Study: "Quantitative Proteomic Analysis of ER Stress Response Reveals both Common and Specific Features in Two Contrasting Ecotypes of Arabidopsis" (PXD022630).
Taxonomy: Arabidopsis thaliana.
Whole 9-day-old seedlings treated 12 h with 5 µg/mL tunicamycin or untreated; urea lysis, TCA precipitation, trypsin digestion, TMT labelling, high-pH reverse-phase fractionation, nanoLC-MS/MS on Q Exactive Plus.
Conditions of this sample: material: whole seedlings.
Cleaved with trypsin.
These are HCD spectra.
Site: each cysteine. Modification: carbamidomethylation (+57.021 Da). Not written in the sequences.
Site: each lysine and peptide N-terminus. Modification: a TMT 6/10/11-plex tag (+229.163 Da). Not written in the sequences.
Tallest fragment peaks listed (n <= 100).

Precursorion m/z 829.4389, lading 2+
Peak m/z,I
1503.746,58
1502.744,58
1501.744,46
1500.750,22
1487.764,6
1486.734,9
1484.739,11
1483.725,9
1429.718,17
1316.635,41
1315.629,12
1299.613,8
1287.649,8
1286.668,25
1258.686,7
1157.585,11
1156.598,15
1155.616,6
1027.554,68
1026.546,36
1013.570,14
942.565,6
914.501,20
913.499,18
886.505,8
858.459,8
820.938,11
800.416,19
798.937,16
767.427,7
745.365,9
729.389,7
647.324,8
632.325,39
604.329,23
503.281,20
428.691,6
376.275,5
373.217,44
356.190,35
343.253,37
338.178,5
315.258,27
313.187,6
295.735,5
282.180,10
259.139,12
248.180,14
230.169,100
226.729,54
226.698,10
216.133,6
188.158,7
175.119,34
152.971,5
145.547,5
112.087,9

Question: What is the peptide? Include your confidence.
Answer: LCEPALVSGEPTR
Confidence in the match: 0.99

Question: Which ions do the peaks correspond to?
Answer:
112.087 → immonium R-NH3
175.119 → y1
230.169 → intact tag
259.139 → y2-NH3
282.180 → internal PAL
315.258 → a1
343.253 → b1
356.190 → y3-NH3
373.217 → y3
503.281 → b2
604.329 → a3
632.325 → b3
729.389 → b4
745.365 → y7
800.416 → b5
820.938 → precursor-NH3^2
858.459 → y8
913.499 → b6
914.501 → b6 13C
1026.546 → y10
1155.616 → y11
1156.598 → b9
1157.585 → b9 13C
1315.629 → y12
1483.725 → b12
1484.739 → b12 13C

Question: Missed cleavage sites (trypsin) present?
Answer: None.

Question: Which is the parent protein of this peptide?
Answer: Beta-galactosidase 1 (BGAL1, Q9SCW1), residues 348 to 360; number of other genes with the same peptide: 4.

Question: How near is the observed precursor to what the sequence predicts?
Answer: Theoretical m/z 829.4427; mass error -4.6 ppm.